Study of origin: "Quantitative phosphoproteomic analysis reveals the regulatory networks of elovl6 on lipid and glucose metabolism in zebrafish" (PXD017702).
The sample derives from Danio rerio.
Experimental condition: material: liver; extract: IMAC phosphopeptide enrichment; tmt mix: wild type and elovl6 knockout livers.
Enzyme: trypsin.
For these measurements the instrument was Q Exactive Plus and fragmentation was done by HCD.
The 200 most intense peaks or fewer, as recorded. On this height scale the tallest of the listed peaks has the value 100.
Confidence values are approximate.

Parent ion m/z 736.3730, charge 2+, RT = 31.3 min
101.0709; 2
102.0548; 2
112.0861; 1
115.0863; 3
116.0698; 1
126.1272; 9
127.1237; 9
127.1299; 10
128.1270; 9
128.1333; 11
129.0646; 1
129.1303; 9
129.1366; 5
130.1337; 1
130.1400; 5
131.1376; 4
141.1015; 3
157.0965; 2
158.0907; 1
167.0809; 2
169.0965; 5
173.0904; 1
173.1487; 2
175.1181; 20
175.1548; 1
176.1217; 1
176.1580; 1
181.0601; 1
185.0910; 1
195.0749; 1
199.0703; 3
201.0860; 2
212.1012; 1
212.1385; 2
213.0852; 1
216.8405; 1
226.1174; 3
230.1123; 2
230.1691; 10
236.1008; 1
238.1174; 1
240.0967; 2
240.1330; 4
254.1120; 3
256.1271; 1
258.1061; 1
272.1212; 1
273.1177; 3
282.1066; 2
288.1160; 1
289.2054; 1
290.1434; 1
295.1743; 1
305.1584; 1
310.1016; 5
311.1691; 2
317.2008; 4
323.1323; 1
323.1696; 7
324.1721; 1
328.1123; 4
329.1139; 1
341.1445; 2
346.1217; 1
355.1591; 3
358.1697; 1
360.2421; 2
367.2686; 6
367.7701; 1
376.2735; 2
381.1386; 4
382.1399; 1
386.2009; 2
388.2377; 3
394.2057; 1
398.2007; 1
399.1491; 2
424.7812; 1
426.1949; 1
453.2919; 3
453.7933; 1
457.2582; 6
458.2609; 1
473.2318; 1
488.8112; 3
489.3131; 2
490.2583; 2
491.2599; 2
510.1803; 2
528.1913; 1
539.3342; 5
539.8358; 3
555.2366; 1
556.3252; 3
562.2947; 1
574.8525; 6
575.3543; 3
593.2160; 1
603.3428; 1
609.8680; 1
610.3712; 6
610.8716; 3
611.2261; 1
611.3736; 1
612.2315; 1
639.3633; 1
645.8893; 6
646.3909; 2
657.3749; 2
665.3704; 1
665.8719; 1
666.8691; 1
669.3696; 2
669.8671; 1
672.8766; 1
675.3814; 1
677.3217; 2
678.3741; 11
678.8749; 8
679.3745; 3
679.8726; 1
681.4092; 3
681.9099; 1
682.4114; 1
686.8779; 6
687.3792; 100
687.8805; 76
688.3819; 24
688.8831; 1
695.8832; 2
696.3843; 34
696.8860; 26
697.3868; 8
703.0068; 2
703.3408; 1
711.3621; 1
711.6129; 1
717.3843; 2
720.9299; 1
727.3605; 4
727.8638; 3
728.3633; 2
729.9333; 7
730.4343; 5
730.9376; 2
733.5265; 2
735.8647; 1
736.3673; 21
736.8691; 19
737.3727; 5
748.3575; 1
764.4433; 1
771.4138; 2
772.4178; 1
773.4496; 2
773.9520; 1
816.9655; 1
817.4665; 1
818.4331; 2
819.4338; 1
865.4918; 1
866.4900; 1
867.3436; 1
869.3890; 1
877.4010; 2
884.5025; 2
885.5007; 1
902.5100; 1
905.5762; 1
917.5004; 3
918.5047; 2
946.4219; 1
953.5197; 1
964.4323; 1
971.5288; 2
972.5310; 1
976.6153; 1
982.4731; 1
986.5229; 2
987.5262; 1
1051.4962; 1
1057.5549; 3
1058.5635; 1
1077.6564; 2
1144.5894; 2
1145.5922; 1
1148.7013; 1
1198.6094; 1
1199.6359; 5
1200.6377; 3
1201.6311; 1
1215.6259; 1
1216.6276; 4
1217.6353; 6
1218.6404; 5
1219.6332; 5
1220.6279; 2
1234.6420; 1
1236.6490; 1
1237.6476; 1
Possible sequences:
#1 (+229.16)-SAS(+79.97)VTNLSLDR, probability 99%
Molecular formula: C55[13C]4H104N16[15N]O24P | Theoretical neutral mass: 1470.7282 Da | Error: +2.2 ppm | Matched intensity: 55% | Bonds covered: 9 of 10 | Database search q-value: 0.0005 | Protein match: 1-phosphatidylinositol 3-phosphate 5-kinase (pikfyve, A0A8M3BCH5) | Residues: 331-341 | Species: Danio rerio | Precursor neutral mass: 1470.731 Da
Explained peaks:
175.1181	y1+
290.1434	y2+
490.2583	y4+
603.3428	y5+
717.3843	y6+
818.4331	y7+
917.5004	y8+
317.2008	b1+
388.2377	b2+
555.2366	b3+
869.3890	b6+
982.4731	b7+
158.0907	y1-NH3+
273.1177	y2-NH3+
386.2009	y3-NH3+
473.2318	y4-NH3+
986.5229	y9-H3PO4+
1057.5549	y10-H3PO4+
457.2582	b3-H3PO4+
556.3252	b4-H3PO4+
657.3749	b5-H3PO4+
771.4138	b6-H3PO4+
884.5025	b7-H3PO4+
971.5288	b8-H3PO4+
1051.4962	b8-H2O+
1199.6359	b10-H3PO4+
289.2054	a1+
360.2421	a2+
687.3792	precursor-H3PO4++
727.3605	precursor-H2O++
736.3673	precursor++
112.0861	immonium R-NH3
230.1691	whole tag
126.1272	reporter ion
127.1237	reporter ion
127.1299	reporter ion
128.1270	reporter ion
128.1333	reporter ion
129.1303	reporter ion
129.1366	reporter ion
130.1337	reporter ion
130.1400	reporter ion
131.1376	reporter ion
176.1217	y1+ 13C
458.2609	b3-H3PO4+ 13C
687.8805	precursor-H3PO4++ 13C
688.3819	precursor-H3PO4++ 13C2
688.8831	precursor-H3PO4++ 13C3
727.8638	precursor-H2O++ 13C
728.3633	precursor-H2O++ 13C2
736.8691	precursor++ 13C
737.3727	precursor++ 13C2
772.4178	b6-H3PO4+ 13C
819.4338	y7+ 13C
885.5007	b7-H3PO4+ 13C
918.5047	y8+ 13C
972.5310	b8-H3PO4+ 13C
987.5262	y9-H3PO4+ 13C
1058.5635	y10-H3PO4+ 13C
1200.6377	b10-H3PO4+ 13C
1201.6311	b10-H3PO4+ 13C2